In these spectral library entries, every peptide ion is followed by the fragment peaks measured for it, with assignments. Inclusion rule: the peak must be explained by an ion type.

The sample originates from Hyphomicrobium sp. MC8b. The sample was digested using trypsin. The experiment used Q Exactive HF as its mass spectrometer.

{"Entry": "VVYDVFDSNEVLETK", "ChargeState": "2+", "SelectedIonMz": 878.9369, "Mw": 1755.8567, "peak_list": [[129.102,31,"y1-H2O"],[136.076,52,"Imm-Y"],[147.113,12,"y1"],[171.149,100,"a2"],[199.144,58,"b2"],[244.091,7,"int NE"],[247.143,7,"int VF"],[248.160,31,"y2"],[251.102,9,"int YD-CO"],[279.097,40,"int YD"],[343.160,7,"int NEV"],[359.190,10,"y3-H2O"],[377.200,7,"y3"],[378.165,48,"int VYD"],[477.232,26,"b4"],[490.288,36,"y4"],[589.357,12,"y5"],[832.427,8,"y7"],[919.470,34,"y8"],[1034.504,36,"y9"],[1181.561,41,"y10"],[1280.642,7,"y11"]]}
Confidence: 0.99